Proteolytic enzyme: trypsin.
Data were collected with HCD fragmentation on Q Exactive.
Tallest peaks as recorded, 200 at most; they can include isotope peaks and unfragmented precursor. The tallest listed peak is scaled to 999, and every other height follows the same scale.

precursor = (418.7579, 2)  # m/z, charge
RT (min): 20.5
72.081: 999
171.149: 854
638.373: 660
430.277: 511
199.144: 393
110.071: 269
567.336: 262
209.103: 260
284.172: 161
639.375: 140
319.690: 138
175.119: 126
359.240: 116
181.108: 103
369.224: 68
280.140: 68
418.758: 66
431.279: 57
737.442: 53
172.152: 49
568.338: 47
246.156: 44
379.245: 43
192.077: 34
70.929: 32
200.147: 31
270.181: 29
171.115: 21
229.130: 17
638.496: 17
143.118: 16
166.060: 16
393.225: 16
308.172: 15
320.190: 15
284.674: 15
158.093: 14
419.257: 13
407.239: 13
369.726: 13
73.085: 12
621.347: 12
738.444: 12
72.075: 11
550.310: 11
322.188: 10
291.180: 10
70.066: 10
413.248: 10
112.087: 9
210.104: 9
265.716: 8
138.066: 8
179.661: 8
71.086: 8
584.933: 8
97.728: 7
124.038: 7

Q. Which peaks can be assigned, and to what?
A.
immonium V: 72.081
immonium V+i: 73.085
immonium H: 110.071
immonium R-NH3: 112.087
internal VA-CO: 143.118
y_1-NH3: 158.093
internal VA: 171.115
a_2: 171.149
a_2+i: 172.152
y_1: 175.119
internal AH-CO: 181.108
b_2: 199.144
b_2+i: 200.147
internal AH: 209.103
internal AH+i: 210.104
y_2-NH3: 229.130
y_2: 246.156
b_3: 270.181
internal AHA: 280.140
y_5(2+): 284.172
y_5(2+)+i: 284.674
internal VAH: 308.172
y_6(2+): 319.690
y_6(2+)+i: 320.190
internal HAL: 322.188
y_3: 359.240
y_7(2+): 369.224
y_7(2+)+i: 369.726
a_4: 379.245
internal AHAL: 393.225
b_4: 407.239
y_4-NH3: 413.248
prec(2+): 418.758
prec(2+)+i: 419.257
y_4: 430.277
y_4+i: 431.279
y_5-NH3: 550.310
y_5: 567.336
y_5+i: 568.338
y_6-NH3: 621.347
y_6: 638.373
y_6+i: 639.375
y_7: 737.442
y_7+i: 738.444

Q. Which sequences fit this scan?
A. VVAHALAR (99%)

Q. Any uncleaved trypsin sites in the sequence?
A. Missed sites: 0.

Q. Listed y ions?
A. y1, y2, y3, y4, y5, y6 and y7.